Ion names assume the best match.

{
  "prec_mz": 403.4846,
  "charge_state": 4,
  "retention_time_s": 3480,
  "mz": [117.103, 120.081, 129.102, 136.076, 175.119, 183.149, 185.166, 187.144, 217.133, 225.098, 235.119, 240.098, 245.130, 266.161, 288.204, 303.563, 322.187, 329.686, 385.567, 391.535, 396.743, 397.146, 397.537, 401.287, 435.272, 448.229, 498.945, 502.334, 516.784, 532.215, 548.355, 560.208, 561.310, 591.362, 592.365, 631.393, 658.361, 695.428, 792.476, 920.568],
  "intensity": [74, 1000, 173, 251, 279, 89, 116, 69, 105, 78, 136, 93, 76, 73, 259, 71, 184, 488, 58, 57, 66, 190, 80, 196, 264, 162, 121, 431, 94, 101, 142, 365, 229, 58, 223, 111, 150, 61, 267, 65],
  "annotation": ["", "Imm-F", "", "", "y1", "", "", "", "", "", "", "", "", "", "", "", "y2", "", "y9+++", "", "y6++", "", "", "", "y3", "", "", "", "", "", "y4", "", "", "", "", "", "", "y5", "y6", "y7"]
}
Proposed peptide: VQQTPHKPFLLFR (confidence 99%)
Elemental formula: C77H119N21O17; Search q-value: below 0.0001; Protein: long-chain-fatty-acid--CoA ligase (SLC27A2, F1MQP2); Residues: 63-75; Species: Bos taurus; Observed mass: 1609.909 Da; Order taken from the database: V1-T4, P5-H6
Probable second peptide in the scan: HSGDYFTLLR [z=3] - 225.098 is b2; 288.204 is y2; 397.146 is b4; 401.287 is y3; 502.334 is y4; 560.208 is b5

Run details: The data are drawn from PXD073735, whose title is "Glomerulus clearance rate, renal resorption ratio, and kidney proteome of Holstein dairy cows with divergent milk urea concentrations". The sample is from Bos taurus. The sample: strain: German Holstein; material: kidney cortex and medulla; medium: total mixed ration, 15% crude protein. Proteins were proteolysed with trypsin. Instrument: Q Exactive HF.